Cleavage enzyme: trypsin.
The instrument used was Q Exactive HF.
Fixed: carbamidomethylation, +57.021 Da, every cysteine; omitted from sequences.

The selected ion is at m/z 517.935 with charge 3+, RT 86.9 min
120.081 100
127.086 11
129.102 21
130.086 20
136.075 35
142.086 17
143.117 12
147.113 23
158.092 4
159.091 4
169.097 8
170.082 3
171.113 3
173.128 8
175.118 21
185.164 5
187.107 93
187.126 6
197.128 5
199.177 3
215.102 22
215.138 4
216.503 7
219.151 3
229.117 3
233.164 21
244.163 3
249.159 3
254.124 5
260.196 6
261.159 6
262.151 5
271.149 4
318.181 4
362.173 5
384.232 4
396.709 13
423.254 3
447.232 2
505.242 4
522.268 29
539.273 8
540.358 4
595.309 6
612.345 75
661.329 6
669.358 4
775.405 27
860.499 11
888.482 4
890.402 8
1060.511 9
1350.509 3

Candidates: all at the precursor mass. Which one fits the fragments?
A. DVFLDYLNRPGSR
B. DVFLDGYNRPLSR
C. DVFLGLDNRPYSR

Option C. In terms of matched b and y ions, the counts are 6 for A, 6 for B and 8 for C.

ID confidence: secure, 99%
Identified fragments:
y1 +R 175.12
y2 +S 262.15
y4 +PY 522.27
y6^2 +NR 396.71
y9^2 +GLD 539.27
y11^2 +FL 669.36
b2 +DV 215.10
b3 +F 362.17
y1-NH3 158.09
y4-NH3 505.24
y5-NH3 661.33
y7-NH3 890.40
y9-NH3 1060.51
a2 187.11
internal-LG-CO 143.12
internal-LG 171.11
internal-LD 229.12
internal-FL-CO 233.16
internal-FL 261.16
internal-NR 271.15
internal-FLG 318.18
imm. F 120.08
imm. Y 136.08